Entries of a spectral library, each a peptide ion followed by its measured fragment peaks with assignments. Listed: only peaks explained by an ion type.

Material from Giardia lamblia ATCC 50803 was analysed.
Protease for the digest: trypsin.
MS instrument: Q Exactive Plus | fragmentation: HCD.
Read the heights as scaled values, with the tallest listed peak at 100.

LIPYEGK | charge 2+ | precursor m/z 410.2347
70.066 / 22.6 (Imm-P)
84.045 / 7.1 (Imm-E-H2O)
84.081 / 14.7 (Imm-K-NH3)
86.097 / 100.0 (Imm-L/I)
102.055 / 7.9 (Imm-E)
129.102 / 15.8 (y1-H2O)
130.087 / 5.9 (y1-NH3)
136.076 / 16.0 (Imm-Y)
147.113 / 10.8 (y1)
199.181 / 27.4 (a2)
204.134 / 4.1 (y2)
227.176 / 5.1 (b2)
233.128 / 4.2 (PY-CO internal)
261.123 / 3.8 (PY internal)
297.150 / 13.3 (y5(2+))
315.166 / 4.9 (y3-H2O)
333.176 / 4.2 (y3)
390.166 / 3.7 (PYE internal)
496.242 / 4.3 (y4)
593.293 / 16.1 (y5)
Confidence in the match: secure, 99%

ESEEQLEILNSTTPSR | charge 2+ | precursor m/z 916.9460
175.119 / 12.5 (y1)
199.072 / 15.7 (b2-H2O)
217.082 / 12.7 (b2)
240.099 / 11.9 (EQ-H2O internal)
241.081 / 19.2 (EE-H2O internal)
243.133 / 10.6 (LE internal)
258.109 / 16.9 (EQ internal)
259.092 / 17.4 (EE internal)
315.166 / 15.3 (LNS internal)
328.113 / 21.4 (b3-H2O)
346.123 / 16.5 (b3)
359.204 / 67.9 (y3)
371.192 / 11.3 (EQL internal)
457.156 / 19.8 (b4-H2O)
460.252 / 24.9 (y4)
475.167 / 10.8 (b4)
561.300 / 16.7 (y5)
585.216 / 19.3 (b5-H2O)
603.222 / 10.4 (b5)
648.331 / 31.2 (y6)
698.299 / 26.7 (b6-H2O)
716.310 / 16.2 (b6)
762.374 / 74.3 (y7)
827.342 / 12.8 (b7-H2O)
875.458 / 90.2 (y8)
958.442 / 13.0 (b8)
988.542 / 74.9 (y9)
1117.584 / 100.0 (y10)
1230.670 / 58.9 (y11)
1358.725 / 23.7 (y12)
Confidence in the match: secure, 99%

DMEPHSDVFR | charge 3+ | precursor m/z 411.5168
88.040 / 21.4 (a1)
102.055 / 23.8 (Imm-E)
104.053 / 27.2 (Imm-M)
110.072 / 58.5 (Imm-H)
120.081 / 100.0 (Imm-F)
175.119 / 48.2 (y1)
219.080 / 38.2 (a2)
380.690 / 40.9 (y6(2+))
421.258 / 14.0 (y3)
429.219 / 20.2 (y7(2+))
484.733 / 24.0 (y8-H2O(2+))
623.315 / 29.6 (y5)
Confidence in the match: secure, 99%

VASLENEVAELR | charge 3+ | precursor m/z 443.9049
102.055 / 43.0 (Imm-E)
143.118 / 19.9 (a2)
171.113 / 22.4 (b2)
175.119 / 23.4 (y1)
240.134 / 7.3 (b3-H2O)
258.144 / 11.1 (b3)
271.175 / 7.1 (y2-NH3)
288.203 / 49.5 (y2)
417.246 / 16.4 (y3)
488.283 / 100.0 (y4)
587.351 / 28.4 (y5)
743.358 / 9.0 (b7)
Confidence in the match: secure, 99%

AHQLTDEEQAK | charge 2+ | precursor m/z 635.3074
101.071 / 4.9 (Imm-Q)
102.055 / 2.5 (Imm-E)
110.071 / 10.7 (Imm-H)
129.102 / 11.3 (y1-H2O)
130.086 / 5.1 (y1-NH3)
147.113 / 10.0 (y1)
181.108 / 16.9 (a2)
200.139 / 2.5 (y2-H2O)
209.103 / 100.0 (b2)
218.150 / 9.2 (y2)
266.125 / 4.4 (HQ internal)
319.150 / 3.9 (b3-H2O)
320.133 / 2.6 (b3-NH3)
329.179 / 3.3 (y3-NH3)
337.161 / 30.0 (b3)
346.208 / 5.7 (y3)
450.246 / 6.4 (b4)
475.249 / 4.9 (y4)
522.255 / 2.7 (y9-H2O(2+))
599.789 / 16.6 (y10(2+))
604.295 / 8.1 (y5)
626.306 / 2.6 (precursor-H2O(2+))
626.795 / 8.6 (precursor-NH3(2+))
666.317 / 2.5 (b6)
719.320 / 6.2 (y6)
795.367 / 2.9 (b7)
820.368 / 15.5 (y7)
924.402 / 2.5 (b8)
933.452 / 23.2 (y8)
1043.500 / 6.0 (y9-H2O)
1044.485 / 21.2 (y9-NH3)
1061.510 / 22.5 (y9)
Confidence in the match: secure, 99%